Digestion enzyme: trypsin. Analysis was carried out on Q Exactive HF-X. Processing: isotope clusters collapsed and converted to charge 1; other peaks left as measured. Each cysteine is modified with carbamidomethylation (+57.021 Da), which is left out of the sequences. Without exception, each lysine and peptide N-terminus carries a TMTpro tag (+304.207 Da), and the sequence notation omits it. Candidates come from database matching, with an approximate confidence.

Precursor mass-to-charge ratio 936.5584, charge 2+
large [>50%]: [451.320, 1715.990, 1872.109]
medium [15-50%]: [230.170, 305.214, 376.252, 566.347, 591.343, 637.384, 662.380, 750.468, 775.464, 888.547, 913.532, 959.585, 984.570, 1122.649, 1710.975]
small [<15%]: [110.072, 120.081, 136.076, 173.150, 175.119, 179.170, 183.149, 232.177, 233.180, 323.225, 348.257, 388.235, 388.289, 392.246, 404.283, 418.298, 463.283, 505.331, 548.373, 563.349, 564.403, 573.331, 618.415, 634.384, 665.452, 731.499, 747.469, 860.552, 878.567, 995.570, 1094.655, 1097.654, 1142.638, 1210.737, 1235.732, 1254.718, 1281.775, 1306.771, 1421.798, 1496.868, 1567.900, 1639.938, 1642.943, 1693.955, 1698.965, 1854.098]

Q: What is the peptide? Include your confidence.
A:
1) ASQALLAYIADK [99%]

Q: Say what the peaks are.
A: 136.08 = imm. Y; 305.21 = cleaved tag; 348.26 = a1+; 376.25 = b1+; 451.32 = y1+; 463.28 = b2+; 563.35 = a3+; 566.35 = y2+; 573.33 = b3-H2O+; 591.34 = b3+; 634.38 = a4+; 637.38 = y3+; 662.38 = b4+; 747.47 = a5+; 750.47 = y4+; 775.46 = b5+; 860.55 = a6+; 888.55 = b6+; 913.53 = y5+; 959.59 = b7+; 984.57 = y6+; 1094.66 = a8+; 1097.65 = y7+; 1122.65 = b8+; 1210.74 = y8+; 1235.73 = b9+; 1281.78 = y9+; 1306.77 = b10+; 1421.80 = b11+; 1496.87 = y11+; 1872.11 = precursor+

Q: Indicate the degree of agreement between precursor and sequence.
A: A theoretical m/z of 936.5579 puts the error at +0.5 ppm.

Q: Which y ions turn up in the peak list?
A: y1, y2, y3, y4, y5, y6, y7, y8, y9 and y11.

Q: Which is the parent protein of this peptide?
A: Ribosomal L1 domain-containing protein 1 (RSL1D1, A0A9F2KTW3), residues 21 to 32.

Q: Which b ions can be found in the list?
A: b1, b2, b3, b4, b5, b6, b7, b8, b9, b10 and b11.